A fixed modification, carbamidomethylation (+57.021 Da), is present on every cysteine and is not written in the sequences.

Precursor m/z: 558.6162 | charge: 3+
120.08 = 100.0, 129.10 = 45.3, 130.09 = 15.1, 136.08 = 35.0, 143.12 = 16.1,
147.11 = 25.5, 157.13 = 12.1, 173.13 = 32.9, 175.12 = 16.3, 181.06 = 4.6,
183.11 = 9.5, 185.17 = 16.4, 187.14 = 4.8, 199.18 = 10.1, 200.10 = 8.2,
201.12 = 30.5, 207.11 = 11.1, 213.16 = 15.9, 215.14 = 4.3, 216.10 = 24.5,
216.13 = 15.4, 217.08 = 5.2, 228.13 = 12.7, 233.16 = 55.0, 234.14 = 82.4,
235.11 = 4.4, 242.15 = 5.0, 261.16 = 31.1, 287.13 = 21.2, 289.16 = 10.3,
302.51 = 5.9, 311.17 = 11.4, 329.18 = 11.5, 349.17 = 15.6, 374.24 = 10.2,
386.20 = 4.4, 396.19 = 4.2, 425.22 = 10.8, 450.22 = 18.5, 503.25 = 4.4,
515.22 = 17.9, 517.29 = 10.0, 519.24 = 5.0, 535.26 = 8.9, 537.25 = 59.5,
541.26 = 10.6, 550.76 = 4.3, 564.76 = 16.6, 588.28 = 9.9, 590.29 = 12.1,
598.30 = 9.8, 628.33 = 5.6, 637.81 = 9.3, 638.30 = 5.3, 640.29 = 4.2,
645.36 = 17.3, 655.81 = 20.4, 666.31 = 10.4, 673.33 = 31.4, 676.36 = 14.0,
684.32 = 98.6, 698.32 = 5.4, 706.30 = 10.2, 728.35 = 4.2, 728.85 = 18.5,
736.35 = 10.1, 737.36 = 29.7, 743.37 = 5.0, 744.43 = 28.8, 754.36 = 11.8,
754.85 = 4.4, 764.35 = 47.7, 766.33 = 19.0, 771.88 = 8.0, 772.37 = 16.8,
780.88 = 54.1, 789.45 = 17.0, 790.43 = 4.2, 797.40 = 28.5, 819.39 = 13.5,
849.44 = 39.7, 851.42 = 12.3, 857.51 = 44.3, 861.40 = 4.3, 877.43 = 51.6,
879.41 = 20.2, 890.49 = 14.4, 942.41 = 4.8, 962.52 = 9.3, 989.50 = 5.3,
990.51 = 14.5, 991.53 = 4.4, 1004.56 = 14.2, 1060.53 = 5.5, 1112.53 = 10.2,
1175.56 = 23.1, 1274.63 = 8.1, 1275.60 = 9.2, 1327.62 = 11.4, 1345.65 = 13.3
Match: unassigned
Precursor neutral mass: 1672.827 Da

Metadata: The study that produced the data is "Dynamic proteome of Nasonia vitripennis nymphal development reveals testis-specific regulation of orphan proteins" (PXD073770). In terms of species, the sample is from Nasonia vitripennis. Peptides were generated by digestion with trypsin. Acquired on Q Exactive HF.